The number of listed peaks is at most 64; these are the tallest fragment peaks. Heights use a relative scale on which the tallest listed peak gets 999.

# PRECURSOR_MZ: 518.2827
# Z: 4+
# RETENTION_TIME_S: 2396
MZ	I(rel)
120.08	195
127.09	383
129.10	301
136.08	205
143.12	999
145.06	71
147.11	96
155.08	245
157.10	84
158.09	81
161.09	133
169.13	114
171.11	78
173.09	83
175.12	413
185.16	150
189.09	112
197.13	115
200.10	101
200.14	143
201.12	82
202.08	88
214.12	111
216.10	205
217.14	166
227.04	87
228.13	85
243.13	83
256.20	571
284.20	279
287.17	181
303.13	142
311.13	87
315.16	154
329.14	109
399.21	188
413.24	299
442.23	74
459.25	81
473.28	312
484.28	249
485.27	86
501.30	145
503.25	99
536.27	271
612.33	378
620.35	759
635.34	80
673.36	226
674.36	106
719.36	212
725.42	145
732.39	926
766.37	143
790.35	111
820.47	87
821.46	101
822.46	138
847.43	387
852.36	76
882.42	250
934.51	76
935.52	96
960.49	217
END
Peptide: (+57.02)-LLEAQIATGGVIDPVHSHR, probable
Mods: carbamidomethylation on the N-terminus
Calculated monoisotopic mass: 2069.1018 Da
Mass error: -0.0 ppm
Intensity explained: 55%
Peak identities:
143.12: a1
732.39: y6
256.20: a2
175.12: y1
612.33: b5
129.10: int(GV-CO)
413.24: b3
284.20: b2
536.27: y4
484.28: b4
155.08: int(AT-H2O)
960.49: y8
216.10: int(TGG)
399.21: y3
315.16: int(TGGV)
725.42: b6
197.13: int(PV)
169.13: int(PV-CO)
214.12: int(GGV)
329.14: int(EAQ)
200.10: int(AQ)
311.13: int(EAQ-H2O)
157.10: int(GV)
173.09: int(AT)
243.13: int(LE)
158.09: y1-NH3
635.34: y5
171.11: b1
442.23: int(LEAQ)

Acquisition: The sample is from Homo sapiens. Host proteins taking part in repair of hepatitis B virus relaxed circular DNA into cccDNA were sought with an in vitro repair system. Streptavidin beads carrying biotinylated HBV rcDNA, or beads without rcDNA as control, were incubated with HepG2-NTCP-K7 cell extract, and the bound proteins were identified by mass spectrometry. Sample conditions: strain: HepG2-NTCP-K7; material: cell extract; time: 5 min; extract: streptavidin bead pull-down, urea elution. The digest was prepared with trypsin. Instrument used: Orbitrap Exploris 480. Fragmentation used: HCD.